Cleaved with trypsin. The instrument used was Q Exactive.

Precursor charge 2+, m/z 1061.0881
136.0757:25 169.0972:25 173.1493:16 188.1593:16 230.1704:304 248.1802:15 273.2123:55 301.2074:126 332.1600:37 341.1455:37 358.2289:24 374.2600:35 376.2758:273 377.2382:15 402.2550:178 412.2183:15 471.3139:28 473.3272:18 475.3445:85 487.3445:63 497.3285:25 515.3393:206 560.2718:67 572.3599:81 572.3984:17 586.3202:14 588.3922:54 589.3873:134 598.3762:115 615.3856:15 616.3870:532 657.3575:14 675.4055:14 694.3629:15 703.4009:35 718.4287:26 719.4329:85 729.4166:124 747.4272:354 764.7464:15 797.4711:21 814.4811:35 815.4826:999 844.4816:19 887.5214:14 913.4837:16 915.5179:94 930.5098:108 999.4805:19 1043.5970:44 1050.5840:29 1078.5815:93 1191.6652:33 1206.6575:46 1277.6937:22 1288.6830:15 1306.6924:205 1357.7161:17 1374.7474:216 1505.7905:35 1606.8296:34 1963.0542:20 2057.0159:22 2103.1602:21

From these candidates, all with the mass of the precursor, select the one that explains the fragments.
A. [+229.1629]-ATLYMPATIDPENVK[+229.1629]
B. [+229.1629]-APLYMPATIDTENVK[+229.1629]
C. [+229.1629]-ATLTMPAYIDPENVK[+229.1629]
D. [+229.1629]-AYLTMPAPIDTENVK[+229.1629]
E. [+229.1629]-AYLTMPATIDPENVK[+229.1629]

C, i.e. [+229.1629]-ATLTMPAYIDPENVK[+229.1629].

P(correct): 99%
Fragment matches:
* 136.0757 = imm. Y
* 169.0972 = internal-PA
* 230.1704 = tag ion
* 273.2123 = a1
* 301.2074 = b1
* 332.1600 = internal-PAY
* 341.1455 = internal-PEN
* 374.2600 = a2
* 376.2758 = y1
* 402.2550 = b2
* 475.3445 = y2
* 487.3445 = a3
* 497.3285 = b3-H2O
* 515.3393 = b3
* 560.2718 = internal-PAYID
* 572.3599 = y3-NH3
* 588.3922 = a4
* 589.3873 = y3
* 598.3762 = b4-H2O
* 616.3870 = b4
* 718.4287 = y4
* 719.4329 = a5
* 729.4166 = b5-H2O
* 747.4272 = b5
* 797.4711 = y5-H2O
* 815.4826 = y5
* 844.4816 = b6
* 887.5214 = a7
* 913.4837 = y6-NH3
* 915.5179 = b7
* 930.5098 = y6
* 1043.5970 = y7
* 1050.5840 = a8
* 1078.5815 = b8
* 1191.6652 = b9
* 1206.6575 = y8
* 1277.6937 = y9
* 1288.6830 = b10-H2O
* 1306.6924 = b10
* 1357.7161 = y10-NH3
* 1374.7474 = y10
* 1505.7905 = y11
* 1606.8296 = y12